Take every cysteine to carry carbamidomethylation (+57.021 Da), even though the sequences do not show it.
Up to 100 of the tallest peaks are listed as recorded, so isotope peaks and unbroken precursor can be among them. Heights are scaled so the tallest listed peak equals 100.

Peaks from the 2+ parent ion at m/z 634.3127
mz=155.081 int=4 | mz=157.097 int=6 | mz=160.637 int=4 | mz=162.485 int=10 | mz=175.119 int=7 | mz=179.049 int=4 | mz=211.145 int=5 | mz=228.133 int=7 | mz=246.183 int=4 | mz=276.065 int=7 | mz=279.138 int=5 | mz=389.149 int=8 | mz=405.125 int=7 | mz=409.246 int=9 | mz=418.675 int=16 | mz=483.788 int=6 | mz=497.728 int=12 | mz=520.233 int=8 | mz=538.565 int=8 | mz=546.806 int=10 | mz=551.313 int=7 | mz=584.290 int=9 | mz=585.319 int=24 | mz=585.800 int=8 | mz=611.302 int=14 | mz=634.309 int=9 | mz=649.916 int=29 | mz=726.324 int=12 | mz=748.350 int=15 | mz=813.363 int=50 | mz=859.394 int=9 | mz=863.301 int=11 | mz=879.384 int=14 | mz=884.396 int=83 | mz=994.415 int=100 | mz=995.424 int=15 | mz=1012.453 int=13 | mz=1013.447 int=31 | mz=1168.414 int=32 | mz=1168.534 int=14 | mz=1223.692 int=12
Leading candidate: VGVQASDSDYVK, very high, 99%
Modified residues: none | Chemical formula: C54H86N14O21 | Mass error: +1.3 ppm | Bonds covered: 9 of 11 | Measured neutral mass: 1266.611 Da | Stretches of unproven order: S8-D9, V11-K12
What each peak is: 157.097 = b2; 246.183 = y2; 405.125 = internal-SDSD; 409.246 = y3; 497.728 = y9-H2O 2+; 611.302 = y5; 634.309 = precursor 2+; 726.324 = y6; 813.363 = y7; 859.394 = b9; 884.396 = y8; 1012.453 = y9; 1168.534 = y11

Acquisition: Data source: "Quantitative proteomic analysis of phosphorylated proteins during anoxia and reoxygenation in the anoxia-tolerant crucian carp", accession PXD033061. The analysed material came from Carassius carassius. Conditions of this sample: material: brain; extract: phosphopeptides (TiO2 enrichment). Proteins were subjected to digestion with trypsin. The measurements were made on Q Exactive.